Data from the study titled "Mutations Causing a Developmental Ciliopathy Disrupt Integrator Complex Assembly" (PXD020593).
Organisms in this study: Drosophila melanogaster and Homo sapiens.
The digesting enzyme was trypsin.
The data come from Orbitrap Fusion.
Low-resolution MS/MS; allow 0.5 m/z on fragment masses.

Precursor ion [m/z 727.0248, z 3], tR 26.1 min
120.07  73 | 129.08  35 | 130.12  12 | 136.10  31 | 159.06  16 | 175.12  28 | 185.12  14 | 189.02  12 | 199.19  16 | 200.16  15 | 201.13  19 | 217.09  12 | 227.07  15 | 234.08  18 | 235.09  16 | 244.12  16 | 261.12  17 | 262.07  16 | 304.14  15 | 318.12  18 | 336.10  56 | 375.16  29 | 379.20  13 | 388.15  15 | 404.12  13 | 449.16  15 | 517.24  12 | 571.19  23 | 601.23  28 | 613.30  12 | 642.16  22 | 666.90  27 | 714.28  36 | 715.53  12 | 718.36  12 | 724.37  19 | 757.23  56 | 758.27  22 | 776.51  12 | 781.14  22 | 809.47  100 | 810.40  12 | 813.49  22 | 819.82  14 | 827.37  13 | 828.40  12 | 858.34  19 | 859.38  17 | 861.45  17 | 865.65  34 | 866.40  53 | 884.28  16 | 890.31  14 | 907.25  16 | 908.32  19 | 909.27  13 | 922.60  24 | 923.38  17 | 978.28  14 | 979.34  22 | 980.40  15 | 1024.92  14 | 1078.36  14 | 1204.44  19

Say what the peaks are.
120.07 imm. F; 175.12 y1+; 189.02 b2+; 304.14 y2+; 318.12 b3-H2O+; 336.10 b3+; 379.20 y6++; 449.16 b4+; 517.24 b10++; 601.23 b6-H2O+; 666.90 y11++; 714.28 b7-H2O+; 724.37 y12++; 757.23 y6+; 758.27 y6+ isotope; 781.14 y13++; 809.47 y14++; 858.34 y7+; 866.40 y15++; 922.60 y16++; 1024.92 y18++; 1204.44 y10+

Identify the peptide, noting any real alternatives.
#1 MGFLLGLDKGEC(+57.02)TPENIER (prob. 99%)

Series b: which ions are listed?
b2, b3, b4 and b10.

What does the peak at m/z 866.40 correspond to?
The peak at m/z 866.40 is the ion y15++, which here means the last 15 residues (LGLDKGECTPENIER), charge 2+.

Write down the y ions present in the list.
y1, y2, y6, y7, y10, y11, y12, y13, y14, y15, y16 and y18.